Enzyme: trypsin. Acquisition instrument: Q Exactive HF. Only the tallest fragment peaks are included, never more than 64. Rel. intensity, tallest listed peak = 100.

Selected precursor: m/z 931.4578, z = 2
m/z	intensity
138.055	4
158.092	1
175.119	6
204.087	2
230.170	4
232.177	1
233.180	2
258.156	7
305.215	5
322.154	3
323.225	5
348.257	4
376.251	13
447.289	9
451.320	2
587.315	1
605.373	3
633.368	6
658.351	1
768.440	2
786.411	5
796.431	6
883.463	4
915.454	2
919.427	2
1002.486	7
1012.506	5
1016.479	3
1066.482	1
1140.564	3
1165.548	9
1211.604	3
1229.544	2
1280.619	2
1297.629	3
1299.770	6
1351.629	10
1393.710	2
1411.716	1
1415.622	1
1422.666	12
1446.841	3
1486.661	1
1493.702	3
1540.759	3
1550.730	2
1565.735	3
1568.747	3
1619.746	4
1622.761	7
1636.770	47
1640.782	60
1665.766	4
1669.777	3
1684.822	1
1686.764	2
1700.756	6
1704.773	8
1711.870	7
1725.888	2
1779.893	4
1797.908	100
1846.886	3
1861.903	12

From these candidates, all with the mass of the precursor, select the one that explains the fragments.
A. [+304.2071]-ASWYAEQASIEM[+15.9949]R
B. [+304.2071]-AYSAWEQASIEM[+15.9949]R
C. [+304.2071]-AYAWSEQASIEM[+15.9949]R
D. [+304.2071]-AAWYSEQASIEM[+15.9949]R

It's D: [+304.2071]-AAWYSEQASIEM[+15.9949]R.

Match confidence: high
Identified fragments:
m/z 158.09: y1-NH3
m/z 175.12: y1
m/z 258.16: y2-CH4SO
m/z 305.22: tag ion
m/z 322.15: y2
m/z 348.26: a1
m/z 376.25: b1
m/z 447.29: b2
m/z 587.32: y5-CH4SO
m/z 605.37: a3
m/z 633.37: b3
m/z 658.35: y6-CH4SO
m/z 768.44: a4
m/z 786.41: y7-CH4SO
m/z 796.43: b4
m/z 883.46: b5
m/z 915.45: y8-CH4SO
m/z 1002.49: y9-CH4SO
m/z 1012.51: b6
m/z 1066.48: y9
m/z 1140.56: b7
m/z 1165.55: y10-CH4SO
m/z 1211.60: b8
m/z 1229.54: y10
m/z 1280.62: b9-H2O
m/z 1351.63: y11-CH4SO
m/z 1393.71: b10-H2O
m/z 1411.72: b10
m/z 1415.62: y11
m/z 1422.67: y12-CH4SO
m/z 1486.66: y12
m/z 1540.76: b11
m/z 1669.78: b12-H2O
m/z 1861.90: precursor